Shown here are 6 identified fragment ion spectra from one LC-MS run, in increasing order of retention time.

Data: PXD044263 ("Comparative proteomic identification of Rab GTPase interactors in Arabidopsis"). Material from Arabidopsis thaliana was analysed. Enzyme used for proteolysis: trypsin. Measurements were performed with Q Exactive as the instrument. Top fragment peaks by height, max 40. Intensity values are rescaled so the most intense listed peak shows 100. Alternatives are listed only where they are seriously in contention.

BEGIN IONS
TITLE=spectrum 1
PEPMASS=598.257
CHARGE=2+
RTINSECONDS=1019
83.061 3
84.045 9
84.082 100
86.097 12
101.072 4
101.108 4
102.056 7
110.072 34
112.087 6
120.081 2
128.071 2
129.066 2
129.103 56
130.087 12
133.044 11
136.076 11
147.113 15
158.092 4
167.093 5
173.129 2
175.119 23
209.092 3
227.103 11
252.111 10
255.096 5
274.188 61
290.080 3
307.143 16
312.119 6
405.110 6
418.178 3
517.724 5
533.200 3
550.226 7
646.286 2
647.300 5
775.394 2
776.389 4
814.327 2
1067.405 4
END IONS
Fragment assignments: 147.113 y1 +K; 307.143 y2 +C[Carbamidomethyl]; 550.226 y4 +NE; 1067.405 y8; 418.178 b3 +KC[Carbamidomethyl]E; 533.200 b4 +D; 646.286 b5 +I; 129.103 y1-H2O; 130.087 y1-NH3; 101.108 a1; 84.045 imm(E-H2O); 84.082 imm(K-NH3); 86.097 imm(L/I); 102.056 imm(E); 133.044 imm(C(cam))
Sequence: KC[Carbamidomethyl]EDINEC[Carbamidomethyl]K, probability 99%
Chemical formula: C46H78N14O19S2
Calculated mass: 1194.5009 Da
Bonds covered: 6 of 8
Neutral mass: 1194.499 Da

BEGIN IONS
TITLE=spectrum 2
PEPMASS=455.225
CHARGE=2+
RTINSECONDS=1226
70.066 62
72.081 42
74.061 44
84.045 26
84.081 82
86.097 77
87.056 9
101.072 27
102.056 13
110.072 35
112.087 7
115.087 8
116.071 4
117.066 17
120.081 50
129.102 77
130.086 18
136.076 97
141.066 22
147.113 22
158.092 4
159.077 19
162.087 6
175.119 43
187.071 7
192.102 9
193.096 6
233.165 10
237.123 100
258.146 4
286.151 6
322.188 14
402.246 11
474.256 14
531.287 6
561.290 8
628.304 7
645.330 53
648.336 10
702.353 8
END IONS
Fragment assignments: 175.119 y1 +R; 402.246 y3 +VQ; 531.287 y4 +E; 645.330 y5 +N; 158.092 y1-NH3; 286.151 y2-NH3; 628.304 y5-NH3; 74.061 a1; 237.123 a2; 72.081 imm(V); 84.045 imm(E-H2O); 87.056 imm(N); 101.072 imm(Q); 102.056 imm(E); 112.087 imm(R-NH3); 136.076 imm(Y)
Sequence: TYNEVQR, probability 99%
Chemical formula: C38H60N12O14
Calculated mass: 908.4352 Da
Bonds covered: 4 of 6
Neutral mass: 908.435 Da

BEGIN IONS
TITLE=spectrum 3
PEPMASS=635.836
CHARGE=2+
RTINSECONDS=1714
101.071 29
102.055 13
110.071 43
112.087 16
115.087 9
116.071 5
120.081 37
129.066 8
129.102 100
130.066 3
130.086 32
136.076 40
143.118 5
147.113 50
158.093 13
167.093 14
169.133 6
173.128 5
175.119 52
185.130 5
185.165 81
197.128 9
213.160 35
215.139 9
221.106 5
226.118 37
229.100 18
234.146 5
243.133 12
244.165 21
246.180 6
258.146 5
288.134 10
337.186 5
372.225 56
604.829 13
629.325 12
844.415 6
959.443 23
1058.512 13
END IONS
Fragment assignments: 147.113 y1 +K; 372.225 y3 +PQ; 629.325 y6 +GAE; 844.415 y8 +SQ; 959.443 y9 +D; 1058.512 y10 +V; 213.160 b2 +LV; 129.102 y1-H2O; 130.086 y1-NH3; 258.146 y2-NH3; 185.165 a2; 101.071 imm(Q); 102.055 imm(E)
Sequence: LVVDSQGAEPQK, probability 99%
Chemical formula: C54H91N15O20
Calculated mass: 1269.6565 Da
Bonds covered: 6 of 11
Neutral mass: 1269.657 Da

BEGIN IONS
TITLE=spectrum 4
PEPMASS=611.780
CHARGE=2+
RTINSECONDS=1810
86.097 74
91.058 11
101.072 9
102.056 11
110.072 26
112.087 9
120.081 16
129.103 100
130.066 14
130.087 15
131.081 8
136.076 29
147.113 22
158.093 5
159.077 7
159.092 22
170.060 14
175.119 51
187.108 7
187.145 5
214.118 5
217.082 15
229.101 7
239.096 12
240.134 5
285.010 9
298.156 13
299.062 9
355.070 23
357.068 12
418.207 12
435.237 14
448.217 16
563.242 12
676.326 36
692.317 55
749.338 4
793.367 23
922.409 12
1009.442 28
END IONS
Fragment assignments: 175.119 y1 +R; 435.237 y3 +PY; 692.317 y5 +PC[Carbamidomethyl]; 793.367 y6 +T; 922.409 y7 +E; 1009.442 y8 +S; 214.118 b3 +GGV; 158.093 y1-NH3; 418.207 y3-NH3; 102.056 imm(E); 112.087 imm(R-NH3); 136.076 imm(Y)
Sequence: GGVSETPC[Carbamidomethyl]PYR, probability 99%
Chemical formula: C51H79N15O18S
Calculated mass: 1221.5448 Da
Bonds covered: 6 of 10
Neutral mass: 1221.545 Da

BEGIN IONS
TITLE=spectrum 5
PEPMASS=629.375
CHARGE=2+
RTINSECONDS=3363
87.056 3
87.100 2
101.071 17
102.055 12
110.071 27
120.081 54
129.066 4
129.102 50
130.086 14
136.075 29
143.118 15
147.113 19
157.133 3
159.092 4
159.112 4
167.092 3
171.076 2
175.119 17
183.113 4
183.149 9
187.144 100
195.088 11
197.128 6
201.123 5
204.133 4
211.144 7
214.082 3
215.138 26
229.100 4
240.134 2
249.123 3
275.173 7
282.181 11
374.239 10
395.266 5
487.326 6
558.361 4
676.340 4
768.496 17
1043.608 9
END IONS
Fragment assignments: 147.113 y1 +K; 275.173 y3 +GA; 374.239 y4 +V; 487.326 y5 +L; 558.361 y6 +A; 768.496 y8 +PL; 1043.608 y11 +SST; 215.138 b2 +TL; 129.102 y1-H2O; 130.086 y1-NH3; 201.123 y2-NH3; 197.128 b2-H2O; 187.144 a2; 101.071 internal-GA-CO; 129.066 internal-GA; 183.149 internal-PL-CO; 211.144 internal-PL; 282.181 internal-PLA; 395.266 internal-PLAL
Sequence: TLSSTPLALVGAK, probability 99%
Chemical formula: C56H100N14O18
Calculated mass: 1256.7340 Da
Bonds covered: 7 of 12
Neutral mass: 1256.735 Da

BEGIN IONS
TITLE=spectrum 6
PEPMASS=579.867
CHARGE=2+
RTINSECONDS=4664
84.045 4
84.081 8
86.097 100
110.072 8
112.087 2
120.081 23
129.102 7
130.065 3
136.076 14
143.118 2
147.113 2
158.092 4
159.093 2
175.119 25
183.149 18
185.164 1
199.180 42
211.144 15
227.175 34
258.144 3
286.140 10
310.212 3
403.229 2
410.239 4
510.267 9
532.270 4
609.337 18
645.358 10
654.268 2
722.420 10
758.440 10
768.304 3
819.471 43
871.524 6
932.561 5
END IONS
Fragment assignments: 175.119 y1 +R; 510.267 y4 +STF; 609.337 y5 +V; 722.420 y6 +L; 819.471 y7 +P; 410.239 y7 2+; 932.561 y8 +L; 227.175 b2 +LL; 158.092 y1-NH3; 199.180 a2; 183.149 internal-LP-CO; 211.144 internal-LP; 310.212 internal-PLV; 645.358 internal-PLVSTF; 86.097 imm(L/I); 112.087 imm(R-NH3); 120.081 imm(F)
Sequence: LLLPLVSTFR, probability 99%
Chemical formula: C56H95N13O13
Calculated mass: 1157.7172 Da
Bonds covered: 6 of 9
Neutral mass: 1157.719 Da